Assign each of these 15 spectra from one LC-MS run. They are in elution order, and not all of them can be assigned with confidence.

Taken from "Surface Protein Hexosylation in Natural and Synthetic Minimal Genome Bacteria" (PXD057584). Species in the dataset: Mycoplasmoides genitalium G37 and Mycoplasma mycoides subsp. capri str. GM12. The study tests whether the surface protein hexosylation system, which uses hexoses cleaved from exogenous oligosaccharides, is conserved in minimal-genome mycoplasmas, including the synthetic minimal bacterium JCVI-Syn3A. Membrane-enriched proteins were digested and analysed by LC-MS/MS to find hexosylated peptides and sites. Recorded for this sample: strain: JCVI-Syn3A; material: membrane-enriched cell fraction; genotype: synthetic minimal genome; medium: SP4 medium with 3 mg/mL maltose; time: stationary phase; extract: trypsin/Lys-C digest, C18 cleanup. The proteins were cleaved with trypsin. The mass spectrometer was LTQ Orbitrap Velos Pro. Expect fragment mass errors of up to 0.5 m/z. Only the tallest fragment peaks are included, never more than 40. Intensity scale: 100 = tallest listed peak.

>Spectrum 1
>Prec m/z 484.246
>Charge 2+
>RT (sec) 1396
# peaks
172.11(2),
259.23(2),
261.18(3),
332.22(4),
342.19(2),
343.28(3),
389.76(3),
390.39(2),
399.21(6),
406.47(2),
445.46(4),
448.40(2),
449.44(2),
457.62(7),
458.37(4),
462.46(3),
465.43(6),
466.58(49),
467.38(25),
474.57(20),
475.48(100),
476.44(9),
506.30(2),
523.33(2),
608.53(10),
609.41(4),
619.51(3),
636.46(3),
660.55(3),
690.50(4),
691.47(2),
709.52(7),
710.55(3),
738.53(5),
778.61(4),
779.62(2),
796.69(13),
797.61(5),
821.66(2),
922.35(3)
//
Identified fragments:
261.18 → y2
445.46 → y4
608.53 → y5
709.52 → y6
796.69 → y7
172.11 → b2
259.23 → b3
523.33 → b5
636.46 → b6
821.66 → b8
778.61 → y7-18
343.28 → b4-17
506.30 → b5-17
619.51 → b6-17
690.50 → b7-17
475.48 → p-18^2+
609.41 → y5 iso1
710.55 → y6 iso1
797.61 → y7 iso1
Likeliest peptide: GNSTYLANK - 0.99
Calculated mass: 966.4771 Da
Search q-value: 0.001

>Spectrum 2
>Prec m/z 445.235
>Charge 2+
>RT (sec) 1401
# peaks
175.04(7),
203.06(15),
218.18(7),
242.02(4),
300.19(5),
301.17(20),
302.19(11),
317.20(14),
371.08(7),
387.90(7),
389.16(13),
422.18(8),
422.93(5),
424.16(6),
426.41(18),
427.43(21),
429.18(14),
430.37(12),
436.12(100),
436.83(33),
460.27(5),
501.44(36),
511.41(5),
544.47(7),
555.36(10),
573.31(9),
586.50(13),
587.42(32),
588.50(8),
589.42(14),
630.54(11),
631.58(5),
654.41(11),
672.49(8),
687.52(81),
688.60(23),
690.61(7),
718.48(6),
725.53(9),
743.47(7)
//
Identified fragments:
218.18 → y2
317.20 → y3
501.44 → y5
630.54 → y6
687.52 → y7
387.90 → y8^2+
203.06 → b2
389.16 → b4
460.27 → b5
573.31 → b6
672.49 → b7
743.47 → b8
300.19 → y3-17
242.02 → b3-18
371.08 → b4-18
555.36 → b6-18
654.41 → b7-18
725.53 → b8-18
175.04 → a2
436.12 → p-18^2+
631.58 → y6 iso1
688.60 → y7 iso1
Likeliest peptide: DSGEAIVAK - 0.99
Calculated mass: 888.4553 Da
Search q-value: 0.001

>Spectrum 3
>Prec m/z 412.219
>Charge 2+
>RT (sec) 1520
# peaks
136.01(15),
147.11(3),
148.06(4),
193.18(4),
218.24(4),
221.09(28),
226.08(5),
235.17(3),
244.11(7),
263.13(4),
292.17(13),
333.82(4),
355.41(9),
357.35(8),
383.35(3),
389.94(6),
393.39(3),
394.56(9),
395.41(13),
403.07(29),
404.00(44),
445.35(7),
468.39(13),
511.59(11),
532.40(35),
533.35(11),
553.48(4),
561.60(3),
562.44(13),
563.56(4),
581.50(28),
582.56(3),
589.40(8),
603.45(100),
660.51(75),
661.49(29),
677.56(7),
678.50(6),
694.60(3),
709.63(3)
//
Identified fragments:
147.11 → y1
218.24 → y2
445.35 → y4
532.40 → y5
603.45 → y6
660.51 → y7
221.09 → b2
292.17 → b3
589.40 → b6-17
193.18 → a2
403.07 → p-18^2+
533.35 → y5 iso1
661.49 → y7 iso1
Likeliest peptide: YGASNLAK - 0.99
Calculated mass: 822.4236 Da
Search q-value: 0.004

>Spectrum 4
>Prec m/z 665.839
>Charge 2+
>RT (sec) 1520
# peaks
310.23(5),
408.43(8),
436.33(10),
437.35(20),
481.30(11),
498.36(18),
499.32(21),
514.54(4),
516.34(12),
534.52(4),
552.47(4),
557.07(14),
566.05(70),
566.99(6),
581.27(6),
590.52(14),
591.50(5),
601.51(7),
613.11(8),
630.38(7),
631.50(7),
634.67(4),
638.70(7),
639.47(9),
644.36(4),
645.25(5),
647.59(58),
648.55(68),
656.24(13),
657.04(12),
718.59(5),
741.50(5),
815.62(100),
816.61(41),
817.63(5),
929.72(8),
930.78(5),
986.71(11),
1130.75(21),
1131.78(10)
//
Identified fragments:
590.52 → y5
718.59 → y7
815.62 → y8
408.43 → y8^2+
929.72 → y9
986.71 → y10
1130.75 → y12
566.05 → y12^2+
516.34 → b6
741.50 → b9
557.07 → y12-18^2+
498.36 → b6-18
499.32 → b6-17
591.50 → y5 iso1
816.61 → y8 iso1
930.78 → y9 iso1
1131.78 → y12 iso1
Likeliest peptide: TVGSGNPGATNTVR - 0.90
Calculated mass: 1329.6637 Da
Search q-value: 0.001

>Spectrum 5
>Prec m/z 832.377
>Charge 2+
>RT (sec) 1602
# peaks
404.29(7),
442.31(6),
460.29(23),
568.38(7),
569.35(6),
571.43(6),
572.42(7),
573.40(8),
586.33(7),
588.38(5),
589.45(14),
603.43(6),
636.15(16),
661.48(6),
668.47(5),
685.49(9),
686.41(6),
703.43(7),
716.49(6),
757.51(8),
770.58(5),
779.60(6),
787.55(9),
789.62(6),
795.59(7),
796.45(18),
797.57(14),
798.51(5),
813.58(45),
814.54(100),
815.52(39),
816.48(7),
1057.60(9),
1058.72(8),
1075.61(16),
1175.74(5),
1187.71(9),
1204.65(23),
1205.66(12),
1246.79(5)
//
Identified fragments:
460.29 → y4
589.45 → y5
789.62 → y7
1175.74 → y10
588.38 → y10^2+
1246.79 → y11
1075.61 → b10
1204.65 → b11
442.31 → y4-18
571.43 → y5-18
572.42 → y5-17
1057.60 → b10-18
1187.71 → b11-17
1058.72 → b10-18 iso1
1205.66 → b11 iso1
Likeliest peptide: AM(ox)QAAEQETVEPDTK - 0.90
Calculated mass: 1662.7407 Da
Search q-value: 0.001

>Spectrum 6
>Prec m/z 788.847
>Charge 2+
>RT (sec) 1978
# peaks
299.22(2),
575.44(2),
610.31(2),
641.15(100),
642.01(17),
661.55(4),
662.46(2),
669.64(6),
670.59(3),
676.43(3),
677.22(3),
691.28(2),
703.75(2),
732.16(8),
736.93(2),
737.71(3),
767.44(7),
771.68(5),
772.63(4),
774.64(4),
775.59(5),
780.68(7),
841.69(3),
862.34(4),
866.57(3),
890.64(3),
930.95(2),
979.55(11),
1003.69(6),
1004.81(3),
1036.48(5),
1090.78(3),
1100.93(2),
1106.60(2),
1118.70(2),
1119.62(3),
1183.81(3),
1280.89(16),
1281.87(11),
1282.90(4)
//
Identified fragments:
661.55 → y5
774.64 → y6
Likeliest peptide: DGGETDLDLGHYER - 0.60

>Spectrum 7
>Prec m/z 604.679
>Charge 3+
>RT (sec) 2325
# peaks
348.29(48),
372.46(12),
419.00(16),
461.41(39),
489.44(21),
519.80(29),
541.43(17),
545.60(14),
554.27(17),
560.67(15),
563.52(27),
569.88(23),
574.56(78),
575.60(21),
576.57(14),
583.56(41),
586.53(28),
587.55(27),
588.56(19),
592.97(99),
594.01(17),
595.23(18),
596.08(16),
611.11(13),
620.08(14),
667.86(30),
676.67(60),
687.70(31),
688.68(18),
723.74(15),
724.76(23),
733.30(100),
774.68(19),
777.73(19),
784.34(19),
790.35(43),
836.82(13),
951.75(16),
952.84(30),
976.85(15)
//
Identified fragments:
348.29 → y3
461.41 → y4
574.56 → y5
687.70 → y6
774.68 → y7
976.85 → y9
545.60 → y10^2+
419.00 → b8^2+
951.75 → b9
519.80 → b10^2+
563.52 → b11^2+
620.08 → b12^2+
676.67 → b13^2+
733.30 → b14^2+
790.35 → b15^2+
611.11 → b12-18^2+
575.60 → y5 iso1
688.68 → y6 iso1
Likeliest peptide: KNPLNVGLDSSIILNSK - 0.99
Calculated mass: 1811.0153 Da
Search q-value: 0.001

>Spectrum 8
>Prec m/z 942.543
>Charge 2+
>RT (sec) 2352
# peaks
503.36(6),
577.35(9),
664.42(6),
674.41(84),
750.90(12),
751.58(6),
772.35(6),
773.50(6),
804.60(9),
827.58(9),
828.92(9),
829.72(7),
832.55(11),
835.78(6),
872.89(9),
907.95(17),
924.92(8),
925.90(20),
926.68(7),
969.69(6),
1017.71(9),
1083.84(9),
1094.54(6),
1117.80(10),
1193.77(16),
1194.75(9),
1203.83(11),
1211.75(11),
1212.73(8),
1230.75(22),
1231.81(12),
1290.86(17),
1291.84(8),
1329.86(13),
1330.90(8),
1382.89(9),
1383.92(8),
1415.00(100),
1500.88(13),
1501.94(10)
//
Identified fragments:
804.60 → y7
1117.80 → y10
1415.00 → y13
772.35 → y14^2+
1382.89 → a13
Likeliest peptide: NINKPTVSLITQTLVDK - 0.90
Calculated mass: 1883.0728 Da
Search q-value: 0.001

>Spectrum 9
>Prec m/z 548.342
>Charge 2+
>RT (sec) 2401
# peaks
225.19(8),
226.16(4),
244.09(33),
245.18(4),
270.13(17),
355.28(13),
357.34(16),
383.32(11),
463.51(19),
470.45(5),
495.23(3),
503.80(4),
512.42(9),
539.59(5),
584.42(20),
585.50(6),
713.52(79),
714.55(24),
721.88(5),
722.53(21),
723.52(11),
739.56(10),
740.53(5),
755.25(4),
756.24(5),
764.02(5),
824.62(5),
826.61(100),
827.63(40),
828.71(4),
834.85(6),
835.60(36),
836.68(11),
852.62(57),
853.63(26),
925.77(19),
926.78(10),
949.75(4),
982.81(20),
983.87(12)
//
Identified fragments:
244.09 → y2
357.34 → y3
470.45 → y4
584.42 → y5
713.52 → y6
826.61 → y7
925.77 → y8
463.51 → y8^2+
982.81 → y9
270.13 → b3
383.32 → b4
512.42 → b5
739.56 → b7
852.62 → b8
949.75 → b9
722.53 → b7-17
835.60 → b8-17
355.28 → a4
824.62 → a8
539.59 → p-18^2+
585.50 → y5 iso1
714.55 → y6 iso1
723.52 → b7-17 iso1
740.53 → b7 iso1
827.63 → y7 iso1
836.68 → b8-17 iso1
853.63 → b8 iso1
926.78 → y8 iso1
983.87 → y9 iso1
Likeliest peptide: IGVIENLLPK - 0.99
Calculated mass: 1094.6699 Da
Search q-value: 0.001

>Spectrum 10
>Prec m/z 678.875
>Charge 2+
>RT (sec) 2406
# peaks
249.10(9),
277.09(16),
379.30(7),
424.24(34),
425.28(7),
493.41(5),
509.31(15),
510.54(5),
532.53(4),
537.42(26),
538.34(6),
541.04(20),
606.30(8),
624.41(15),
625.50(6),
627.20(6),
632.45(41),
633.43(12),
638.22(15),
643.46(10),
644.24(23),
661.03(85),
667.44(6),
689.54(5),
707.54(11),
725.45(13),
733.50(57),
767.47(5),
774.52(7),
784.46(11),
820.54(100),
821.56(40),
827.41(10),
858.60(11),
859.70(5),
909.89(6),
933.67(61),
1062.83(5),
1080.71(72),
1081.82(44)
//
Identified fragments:
632.45 → y6
733.50 → y7
820.54 → y8
933.67 → y9
1080.71 → y10
541.04 → y10^2+
277.09 → b2
424.24 → b3
537.42 → b4
624.41 → b5
725.45 → b6
606.30 → b5-18
707.54 → b6-18
249.10 → a2
509.31 → a4
425.28 → b3 iso1
538.34 → b4 iso1
625.50 → b5 iso1
633.43 → y6 iso1
821.56 → y8 iso1
1081.82 → y10 iso1
Likeliest peptide: LYFLSTPLTSSK - 0.90
Calculated mass: 1355.7337 Da
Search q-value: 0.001

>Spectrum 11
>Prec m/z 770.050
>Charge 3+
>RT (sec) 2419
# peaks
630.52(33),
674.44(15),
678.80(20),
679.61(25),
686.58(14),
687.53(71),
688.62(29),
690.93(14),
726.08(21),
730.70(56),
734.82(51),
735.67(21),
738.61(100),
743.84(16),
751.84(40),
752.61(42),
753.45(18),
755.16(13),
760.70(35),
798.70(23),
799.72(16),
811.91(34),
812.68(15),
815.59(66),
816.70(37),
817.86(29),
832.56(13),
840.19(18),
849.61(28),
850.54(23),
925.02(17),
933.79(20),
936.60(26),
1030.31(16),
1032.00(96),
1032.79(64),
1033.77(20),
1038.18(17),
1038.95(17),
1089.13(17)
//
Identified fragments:
630.52 → y6
687.53 → y7
815.59 → y8
730.70 → y14^2+
933.79 → y17^2+
686.58 → b6
849.61 → b7
690.93 → b12^2+
840.19 → b15^2+
832.56 → b7-17
738.61 → b13-18^2+
688.62 → y7 iso1
816.70 → y8 iso1
Likeliest peptide: TDLIENYPGFETIQGPDLASK - 0.90
Calculated mass: 2307.1271 Da
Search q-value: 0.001

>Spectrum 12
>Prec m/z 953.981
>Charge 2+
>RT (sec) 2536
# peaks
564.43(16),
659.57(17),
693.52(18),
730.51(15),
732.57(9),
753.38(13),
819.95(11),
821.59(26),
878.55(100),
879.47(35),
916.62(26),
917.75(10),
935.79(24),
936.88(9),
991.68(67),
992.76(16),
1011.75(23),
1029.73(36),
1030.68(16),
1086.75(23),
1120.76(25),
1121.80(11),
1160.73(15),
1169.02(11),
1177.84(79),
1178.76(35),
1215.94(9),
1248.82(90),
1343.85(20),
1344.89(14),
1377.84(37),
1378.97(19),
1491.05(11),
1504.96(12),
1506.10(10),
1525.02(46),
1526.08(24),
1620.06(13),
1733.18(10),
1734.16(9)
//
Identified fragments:
564.43 → y4
693.52 → y5
821.59 → y6
878.55 → y7
991.68 → y8
1120.76 → y9
1177.84 → y10
1248.82 → y11
1377.84 → y12
1525.02 → y13
659.57 → b6
730.51 → b7
916.62 → b9
1029.73 → b10
1086.75 → b11
1343.85 → b13
1160.73 → y10-17
1011.75 → b10-18
1620.06 → b15 or y14-18
879.47 → y7 iso1
917.75 → b9 iso1
992.76 → y8 iso1
1030.68 → b10 iso1
1121.80 → y9 iso1
1178.76 → y10 iso1
1344.89 → b13 iso1
1378.97 → y12 iso1
1526.08 → y13 iso1
Likeliest peptide: APTIFEAGELGQEFEIR - 0.99
Calculated mass: 1905.9472 Da
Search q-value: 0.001

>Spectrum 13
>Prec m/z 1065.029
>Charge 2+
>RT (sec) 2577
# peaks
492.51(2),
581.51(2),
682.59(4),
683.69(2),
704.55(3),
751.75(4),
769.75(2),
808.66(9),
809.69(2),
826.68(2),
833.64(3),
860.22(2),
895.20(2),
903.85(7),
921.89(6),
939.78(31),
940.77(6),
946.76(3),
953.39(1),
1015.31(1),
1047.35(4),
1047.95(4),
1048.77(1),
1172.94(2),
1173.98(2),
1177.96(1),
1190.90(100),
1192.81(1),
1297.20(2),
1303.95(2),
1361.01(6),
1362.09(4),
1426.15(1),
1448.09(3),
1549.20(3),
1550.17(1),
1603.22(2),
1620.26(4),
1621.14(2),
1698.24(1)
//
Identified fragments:
704.55 → y6
833.64 → y7
946.76 → y8
1190.90 → y10
1303.95 → y11
1361.01 → y12
1448.09 → y13
1549.20 → y14
1620.26 → y15
903.85 → y17^2+
581.51 → b6
682.59 → b7
769.75 → b8
939.78 → b10
1297.20 → b13
1426.15 → b14
492.51 → b5-18
751.75 → b8-18
808.66 → b9-18
921.89 → b10-18
683.69 → b7 iso1
940.77 → b10 iso1
1362.09 → y12 iso1
1550.17 → y14 iso1
1621.14 → y15 iso1
Likeliest peptide: (pyro)-QIVSVATSGIPFLENDDANR - 0.99
Calculated mass: 2128.0437 Da
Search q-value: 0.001

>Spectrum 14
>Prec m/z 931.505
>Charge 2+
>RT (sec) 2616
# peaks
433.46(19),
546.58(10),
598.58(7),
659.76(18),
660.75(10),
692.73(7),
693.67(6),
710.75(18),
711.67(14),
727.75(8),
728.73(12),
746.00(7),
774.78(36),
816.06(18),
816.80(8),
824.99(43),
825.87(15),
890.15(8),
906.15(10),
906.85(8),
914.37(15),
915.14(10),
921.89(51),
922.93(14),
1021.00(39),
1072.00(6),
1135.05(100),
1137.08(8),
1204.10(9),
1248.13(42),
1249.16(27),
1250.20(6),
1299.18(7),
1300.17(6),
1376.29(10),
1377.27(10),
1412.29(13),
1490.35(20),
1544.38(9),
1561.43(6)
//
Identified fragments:
433.46 → y4
546.58 → y5
659.76 → y6
774.78 → y7
921.89 → y8
1021.00 → y9
1135.05 → y10
1248.13 → y11
728.73 → b7
1204.10 → b11
598.58 → b6-17
710.75 → b7-18
1072.00 → b10-17
660.75 → y6 iso1
1249.16 → y11 iso1
Likeliest peptide: TISANQLNVFDLLNATK - 0.99
Calculated mass: 1860.9945 Da
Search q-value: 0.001

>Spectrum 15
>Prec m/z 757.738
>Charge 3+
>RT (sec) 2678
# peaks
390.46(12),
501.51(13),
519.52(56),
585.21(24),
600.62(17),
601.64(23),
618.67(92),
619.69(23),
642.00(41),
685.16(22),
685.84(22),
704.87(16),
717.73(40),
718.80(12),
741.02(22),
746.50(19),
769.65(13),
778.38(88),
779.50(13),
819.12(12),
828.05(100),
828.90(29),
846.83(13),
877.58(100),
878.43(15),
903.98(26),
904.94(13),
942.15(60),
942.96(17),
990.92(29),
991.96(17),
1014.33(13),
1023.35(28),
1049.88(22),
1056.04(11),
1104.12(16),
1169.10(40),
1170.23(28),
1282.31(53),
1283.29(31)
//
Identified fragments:
390.46 → y3
519.52 → y4
618.67 → y5
717.73 → y6
846.83 → y7
990.92 → y9
1056.04 → b9
1169.10 → b10
585.21 → b10^2+
685.16 → b12^2+
778.38 → b14^2+
501.51 → y4-18
601.64 → y5-17
704.87 → b13-18^2+
619.69 → y5 iso1
718.80 → y6 iso1
991.96 → y9 iso1
1170.23 → b10 iso1
Likeliest peptide: NIETLIAHYIISGEVVENTR - 0.90
Calculated mass: 2270.1907 Da
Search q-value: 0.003